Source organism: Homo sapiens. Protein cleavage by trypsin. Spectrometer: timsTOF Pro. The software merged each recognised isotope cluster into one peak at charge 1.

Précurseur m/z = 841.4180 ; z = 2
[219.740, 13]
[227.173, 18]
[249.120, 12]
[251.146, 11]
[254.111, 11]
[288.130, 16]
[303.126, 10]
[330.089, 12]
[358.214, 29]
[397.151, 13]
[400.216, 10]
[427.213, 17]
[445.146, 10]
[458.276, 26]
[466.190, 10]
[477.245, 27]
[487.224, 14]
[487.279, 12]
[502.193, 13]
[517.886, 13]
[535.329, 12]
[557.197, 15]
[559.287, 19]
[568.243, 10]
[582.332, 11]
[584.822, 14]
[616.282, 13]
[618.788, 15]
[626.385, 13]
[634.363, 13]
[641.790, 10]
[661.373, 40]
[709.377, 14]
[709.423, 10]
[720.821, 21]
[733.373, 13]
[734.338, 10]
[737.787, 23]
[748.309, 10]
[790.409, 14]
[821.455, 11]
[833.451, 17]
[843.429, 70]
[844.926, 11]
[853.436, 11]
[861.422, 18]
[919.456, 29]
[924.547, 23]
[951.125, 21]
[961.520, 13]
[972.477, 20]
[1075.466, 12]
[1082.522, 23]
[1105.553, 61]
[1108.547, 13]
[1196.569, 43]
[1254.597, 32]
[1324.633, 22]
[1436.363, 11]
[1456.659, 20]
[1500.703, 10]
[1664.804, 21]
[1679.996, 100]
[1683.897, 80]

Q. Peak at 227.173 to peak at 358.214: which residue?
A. The gap comes to 131.041. The residue that fits is methionine (M), residue mass 131.040.

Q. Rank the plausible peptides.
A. LIMAGNYEEALC(cam)VAK, probability 0.99

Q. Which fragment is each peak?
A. 227.173 is b2; 358.214 is b3; 477.245 is y4; 618.788 is y11-17^2; 661.373 is y6; 790.409 is y7; 919.456 is y8; 1075.466 is b10-17; 1082.522 is y9; 1196.569 is y10; 1324.633 is y12

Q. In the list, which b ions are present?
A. b2 and b3.